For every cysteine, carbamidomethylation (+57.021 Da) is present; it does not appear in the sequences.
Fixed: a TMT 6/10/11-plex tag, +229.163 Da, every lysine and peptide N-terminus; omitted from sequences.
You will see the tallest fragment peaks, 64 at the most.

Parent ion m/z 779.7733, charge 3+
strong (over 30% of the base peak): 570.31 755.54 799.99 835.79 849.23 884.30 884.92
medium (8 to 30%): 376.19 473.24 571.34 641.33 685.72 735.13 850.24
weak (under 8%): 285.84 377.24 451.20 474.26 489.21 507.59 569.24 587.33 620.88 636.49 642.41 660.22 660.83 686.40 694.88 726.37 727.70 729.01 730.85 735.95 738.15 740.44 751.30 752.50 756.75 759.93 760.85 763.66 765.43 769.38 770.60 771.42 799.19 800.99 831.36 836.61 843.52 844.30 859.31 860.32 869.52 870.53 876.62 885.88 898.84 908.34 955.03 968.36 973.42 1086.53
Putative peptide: KPFS[Phospho]IEEVEVAPPK
Estimated confidence: 0.99
Modifications: phosphorylation on S4
Molecular formula: C97[13C]12H177N19[15N]3O31P
Calculated mass: 2336.3001 Da
Mass error: -0.9 ppm
Bonds covered: 8 of 13
Precursor neutral mass: 2336.298 Da
Order not shown by the fragments: P2-F3, S4-V8
Explained peaks: b11++ = 884.92 | y3 = 570.31 | b11-H3PO4++ = 835.79 | b10++ = 849.23 | y3 isotope = 571.34 | y4 = 641.33 | b8++ = 735.13 | y1 = 376.19 | b7++ or b8-H3PO4++ = 685.72 | y2 = 473.24 | y4 isotope = 642.41 | b7-H3PO4++ = 636.49 | b1 = 587.33 | y6 = 869.52 | y5 = 740.44 | y1 isotope = 377.24 | b3 = 831.36

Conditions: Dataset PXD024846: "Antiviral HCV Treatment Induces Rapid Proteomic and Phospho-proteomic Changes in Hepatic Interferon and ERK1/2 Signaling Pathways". Sample source (organism): Homo sapiens. Recorded for this sample: material: liver biopsy; clinical group: chronic hepatitis C virus infection; treatment: before and after direct-acting antiviral therapy mixed in TMT plex. Instrument | Orbitrap Fusion. Fragment tolerance: 0.5 m/z.